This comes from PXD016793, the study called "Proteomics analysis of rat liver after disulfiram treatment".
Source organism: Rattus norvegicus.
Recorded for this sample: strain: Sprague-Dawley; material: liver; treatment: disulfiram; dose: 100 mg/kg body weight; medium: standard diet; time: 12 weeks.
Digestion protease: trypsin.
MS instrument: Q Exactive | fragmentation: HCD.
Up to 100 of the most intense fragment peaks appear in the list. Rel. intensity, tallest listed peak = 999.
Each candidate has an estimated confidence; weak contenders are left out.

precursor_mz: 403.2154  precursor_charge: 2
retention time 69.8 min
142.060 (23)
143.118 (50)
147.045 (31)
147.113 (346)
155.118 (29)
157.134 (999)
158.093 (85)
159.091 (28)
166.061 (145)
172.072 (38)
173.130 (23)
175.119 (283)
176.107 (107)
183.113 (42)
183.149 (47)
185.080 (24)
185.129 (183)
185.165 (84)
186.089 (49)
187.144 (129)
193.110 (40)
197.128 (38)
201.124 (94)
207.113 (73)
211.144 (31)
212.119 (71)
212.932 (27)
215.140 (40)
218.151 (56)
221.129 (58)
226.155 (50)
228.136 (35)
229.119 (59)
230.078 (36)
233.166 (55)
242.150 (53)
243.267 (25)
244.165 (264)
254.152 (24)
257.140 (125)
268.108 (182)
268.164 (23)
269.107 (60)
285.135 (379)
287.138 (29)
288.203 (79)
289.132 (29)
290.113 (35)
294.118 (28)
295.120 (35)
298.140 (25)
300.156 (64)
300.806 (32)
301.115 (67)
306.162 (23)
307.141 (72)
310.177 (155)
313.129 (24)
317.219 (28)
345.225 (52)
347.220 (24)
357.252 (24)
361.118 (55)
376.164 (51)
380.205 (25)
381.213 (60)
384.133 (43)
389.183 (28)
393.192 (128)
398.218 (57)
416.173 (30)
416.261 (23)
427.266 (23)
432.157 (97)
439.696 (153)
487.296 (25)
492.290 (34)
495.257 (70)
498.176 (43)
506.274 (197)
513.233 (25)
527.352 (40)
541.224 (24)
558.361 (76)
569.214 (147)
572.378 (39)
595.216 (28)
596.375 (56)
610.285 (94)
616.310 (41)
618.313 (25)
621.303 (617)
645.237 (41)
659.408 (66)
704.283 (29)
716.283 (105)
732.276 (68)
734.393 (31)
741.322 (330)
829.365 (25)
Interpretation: ALDLSMR 99%
PTMs: none
Theoretical neutral mass: 804.4164 Da
Precursor mass error: -0.2 ppm
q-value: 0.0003
Precursor neutral mass: 804.416 Da
Identified fragments:
y1 175.12
y2 306.16
y3 393.19
y4 506.27
y5 621.30
y6 734.39
b2 185.13
b3 300.16
y1-NH3 158.09
y2-NH3 289.13
y3-NH3 376.16
a2 157.13
Another precursor seems to contribute: ALFHMDNAYK/3 at m/z 403.86, with y1 147.11, y2 310.18, y3 381.21, y4 495.26, y5 610.29, y6 741.32, b7 829.37